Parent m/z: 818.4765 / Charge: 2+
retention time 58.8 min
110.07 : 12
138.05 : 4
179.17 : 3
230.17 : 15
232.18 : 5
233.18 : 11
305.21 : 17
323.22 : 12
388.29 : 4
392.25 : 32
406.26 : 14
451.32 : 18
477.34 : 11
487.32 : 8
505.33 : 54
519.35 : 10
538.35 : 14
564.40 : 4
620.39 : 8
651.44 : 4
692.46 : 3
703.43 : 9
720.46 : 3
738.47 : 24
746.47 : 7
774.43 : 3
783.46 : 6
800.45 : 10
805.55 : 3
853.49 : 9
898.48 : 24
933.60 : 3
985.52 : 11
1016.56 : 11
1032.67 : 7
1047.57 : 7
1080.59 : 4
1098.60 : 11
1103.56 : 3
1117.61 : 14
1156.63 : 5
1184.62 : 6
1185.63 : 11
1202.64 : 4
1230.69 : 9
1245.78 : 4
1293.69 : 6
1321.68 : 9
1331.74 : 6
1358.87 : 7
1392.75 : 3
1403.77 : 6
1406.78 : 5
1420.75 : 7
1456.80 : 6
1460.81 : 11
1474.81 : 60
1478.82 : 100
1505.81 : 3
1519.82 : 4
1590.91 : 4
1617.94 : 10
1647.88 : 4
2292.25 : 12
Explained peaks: 451.32 -> y1, 538.35 -> y2, 651.44 -> y3, 738.47 -> y4, 853.49 -> y5, 1016.56 -> y6, 1117.61 -> y7, 1230.69 -> y8, 406.26 -> b1, 519.35 -> b2, 620.39 -> b3, 783.46 -> b4, 898.48 -> b5, 985.52 -> b6, 1098.60 -> b7, 1185.63 -> b8, 720.46 -> y4-H2O, 1080.59 -> b7-H2O, 305.21 -> tag ion
Call: (tmtpro)-TITYDSLSK(tmtpro)
Posterior probability: 0.99
Modified residues: a TMTpro tag on the N-terminus and a TMTpro tag on K9
Mass error: +0.5 ppm
Explained intensity: 30%
Bonds covered: 8 of 8
Source protein: Leucine-rich repeat transmembrane protein FLRT3 (Flrt3, B1H234)
Location: 118-126
Residues whose order the peaks leave open: none

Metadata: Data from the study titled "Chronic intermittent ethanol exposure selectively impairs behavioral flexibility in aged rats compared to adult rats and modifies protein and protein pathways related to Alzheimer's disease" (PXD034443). The specimen is from Rattus norvegicus. Recorded for this sample: material: hippocampus; time: aged (70 weeks old at start); tmt mix: ethanol gavage and water gavage rats; fraction: 7. Protease for the digest: trypsin. What were the spectra measured on? Q Exactive HF.